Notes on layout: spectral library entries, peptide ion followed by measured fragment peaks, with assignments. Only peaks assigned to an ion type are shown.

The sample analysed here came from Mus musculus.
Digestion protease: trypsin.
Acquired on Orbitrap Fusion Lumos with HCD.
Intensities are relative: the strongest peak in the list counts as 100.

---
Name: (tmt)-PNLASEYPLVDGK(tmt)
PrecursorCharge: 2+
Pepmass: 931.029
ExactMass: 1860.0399
peaks:
  136.076: 4  # imm. Y
  230.170: 89  # whole tag
  376.276: 17  # y1
  413.271: 9  # a2
  433.297: 100  # y2
  441.266: 32  # b2
  526.355: 34  # a3
  548.325: 24  # y3
  554.350: 28  # b3
  597.393: 7  # a4
  625.387: 28  # b4
  647.392: 12  # y4
  712.420: 19  # b5
  813.468: 16  # a6
  823.451: 7  # b6-H2O
  841.462: 57  # b6
  857.529: 45  # y6
  922.523: 7  # precursor-NH3++
  976.530: 10  # a7
  1004.524: 33  # b7
  1005.527: 35  # b7 13C
  1020.593: 12  # y7
  1149.634: 4  # y8
  1150.637: 5  # y8 13C
  1214.661: 5  # b9
  1236.667: 7  # y9
  1307.702: 5  # y10
  1428.755: 4  # b11
How sure: secure

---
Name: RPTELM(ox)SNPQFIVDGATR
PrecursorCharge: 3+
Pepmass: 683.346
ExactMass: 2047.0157
peaks:
  120.081: 16  # imm. F
  175.119: 18  # y1
  198.124: 8  # internal PQ-CO
  226.119: 54  # internal PQ
  254.161: 6  # b2
  259.140: 12  # y2-NH3
  372.689: 10  # b6++
  373.188: 14  # internal PQF
  404.225: 100  # y4
  456.257: 5  # a4
  484.252: 27  # b4
  502.226: 5  # y5-NH3
  519.252: 33  # y5
  569.341: 12  # a5
  597.335: 42  # b5
  618.320: 64  # y6
  680.372: 5  # b6-CH4SO
  731.404: 56  # y7
  744.371: 18  # b6
  767.406: 7  # b7-CH4SO
  813.392: 7  # b7-H2O
  831.403: 10  # b7
  878.472: 88  # y8
  881.447: 38  # b8-CH4SO
  917.450: 17  # a8
  928.424: 7  # b8-NH3
  945.445: 59  # b8
  989.506: 14  # y9-NH3
  990.507: 15  # y9-NH3 13C
  1006.531: 13  # y9
  1103.582: 22  # y10
  1104.586: 28  # y10 13C
  1170.555: 6  # b10
  1171.558: 7  # b10 13C
How sure: secure

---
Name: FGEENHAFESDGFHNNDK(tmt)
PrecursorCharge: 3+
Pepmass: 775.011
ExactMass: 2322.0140
peaks:
  120.081: 42  # imm. F
  177.102: 6  # a2
  187.071: 7  # internal GE
  205.097: 16  # b2
  209.103: 9  # internal HA
  230.170: 54  # whole tag
  252.109: 20  # internal NH
  303.178: 10  # y3++
  334.140: 9  # b3
  376.276: 57  # y1
  381.152: 6  # internal ENH
  420.214: 8  # y5-NH3++
  428.727: 37  # y5++
  491.303: 21  # y2
  530.773: 13  # y7++
  588.320: 8  # y3-NH3
  605.346: 42  # y3
  631.803: 8  # y9++
  686.290: 18  # a6
  697.257: 6  # b6-NH3
  702.363: 20  # y4-NH3
  714.284: 14  # b6
  719.389: 100  # y4
  757.328: 14  # a7
  768.295: 8  # b7-NH3
  769.858: 15  # y11++
  785.322: 17  # b7
  796.864: 7  # y12-NH3++
  805.377: 8  # y12++
  839.422: 7  # y5-NH3
  856.448: 25  # y5
  932.390: 9  # b8
  1060.540: 10  # y7
  1061.430: 8  # b9
  1262.599: 6  # y9
  1263.488: 7  # b11
  1303.489: 7  # b12-NH3
  1320.512: 13  # b12
  1391.627: 21  # y10
  1439.589: 13  # a13
  1467.587: 7  # b13
  1609.741: 6  # y12
How sure: secure

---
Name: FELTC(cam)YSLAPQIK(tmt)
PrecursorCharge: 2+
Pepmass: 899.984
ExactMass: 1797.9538
peaks:
  120.081: 9  # imm. F
  133.043: 2  # imm. C(cam)
  136.076: 3  # imm. Y
  197.129: 1  # internal LT-H2O
  215.139: 3  # internal LT
  226.119: 6  # internal PQ
  230.170: 9  # whole tag
  244.075: 1  # internal TC(cam)-H2O
  249.123: 11  # a2
  262.086: 6  # internal TC(cam)
  277.119: 19  # b2
  296.107: 4  # internal C(cam)Y-CO
  324.102: 3  # internal C(cam)Y
  339.203: 2  # internal PQI
  357.160: 2  # internal LTC(cam)-H2O
  375.170: 1  # internal LTC(cam)
  376.276: 23  # y1
  390.203: 4  # b3
  393.123: 5  # internal C(cam)YS-H2O
  411.134: 4  # internal C(cam)YS
  425.149: 1  # internal TC(cam)Y
  473.240: 2  # b4-H2O
  489.360: 19  # y2
  491.251: 2  # b4
  600.393: 4  # y3-NH3
  617.419: 7  # y3
  696.461: 1  # y4-H2O
  697.445: 1  # y4-NH3
  714.472: 100  # y4
  785.509: 28  # y5
  985.625: 11  # y7
  1148.688: 4  # y8
  1308.718: 2  # y9
How sure: secure

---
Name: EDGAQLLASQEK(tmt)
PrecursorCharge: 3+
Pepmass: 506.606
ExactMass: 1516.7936
peaks:
  227.066: 15  # b2-H2O
  230.170: 45  # whole tag
  244.093: 7  # internal DGA
  257.124: 9  # internal GAQ
  284.088: 11  # b3-H2O
  308.187: 10  # y3-H2O++
  355.125: 22  # b4-H2O
  372.151: 16  # internal DGAQ
  376.276: 100  # y1
  483.183: 18  # b5-H2O
  487.308: 15  # y2-H2O
  501.194: 12  # b5
  596.268: 16  # b6-H2O
  614.278: 13  # b6
  616.351: 34  # y3-NH3
  633.377: 17  # y3
  703.385: 5  # y4-NH3
  720.409: 28  # y4
  773.436: 7  # y5-H2O
  791.446: 15  # y5
How sure: secure